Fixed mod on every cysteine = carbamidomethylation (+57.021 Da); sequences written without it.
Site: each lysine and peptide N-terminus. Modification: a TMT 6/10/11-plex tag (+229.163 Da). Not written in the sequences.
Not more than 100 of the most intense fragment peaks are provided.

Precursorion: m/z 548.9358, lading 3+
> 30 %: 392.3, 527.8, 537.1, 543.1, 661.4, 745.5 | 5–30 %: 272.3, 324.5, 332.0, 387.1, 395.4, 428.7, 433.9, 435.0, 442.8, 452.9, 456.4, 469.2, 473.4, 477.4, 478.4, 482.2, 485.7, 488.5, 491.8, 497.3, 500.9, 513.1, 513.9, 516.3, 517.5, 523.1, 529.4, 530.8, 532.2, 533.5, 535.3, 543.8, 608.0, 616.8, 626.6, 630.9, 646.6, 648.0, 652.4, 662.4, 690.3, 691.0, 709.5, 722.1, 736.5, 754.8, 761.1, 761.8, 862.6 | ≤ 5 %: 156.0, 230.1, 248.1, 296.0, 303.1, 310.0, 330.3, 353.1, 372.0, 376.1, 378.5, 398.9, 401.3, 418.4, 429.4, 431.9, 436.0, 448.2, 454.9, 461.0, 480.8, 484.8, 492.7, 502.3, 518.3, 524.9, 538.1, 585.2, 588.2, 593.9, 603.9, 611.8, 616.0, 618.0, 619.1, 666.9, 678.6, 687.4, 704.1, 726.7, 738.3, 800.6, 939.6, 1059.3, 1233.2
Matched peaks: 543.1 = p-H2O+++; 745.5 = b13++; 661.4 = b11++; 392.3 = b5++; 517.5 = b3; 532.2 = y5; 736.5 = b13-H2O++; 478.4 = b7++; 442.8 = b6++; 324.5 = y3; 862.6 = y9; 652.4 = b11-H2O++; 646.6 = b4; 395.4 = y4; 518.3 = b3 isotope; 431.9 = y9++
Call: TGEEHTAASHAPAH 99%
PTMs: only the fixed ones | Molecular formula: C66[13C]4H106N21[15N]O24 | Theoretical neutral mass: 1643.7855 Da | Explained intensity: 40% | Bonds covered: 9 of 13 | From protein: dihydropyrimidine dehydrogenase (NADP(+)) (PAPYR_7651, A0ABQ8UI72) | Residues: 1004-1017 | Organism: Paratrimastix pyriformis | Stretches of unproven order: T1-E3, A8-S9, P12-A13

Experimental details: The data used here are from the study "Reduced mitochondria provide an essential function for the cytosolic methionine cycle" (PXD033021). Sample from Paratrimastix pyriformis. Protease for the digest: trypsin. The fragmentation method was CID, and the measurements were made on Orbitrap Fusion. Fragment tolerance: 0.5 m/z.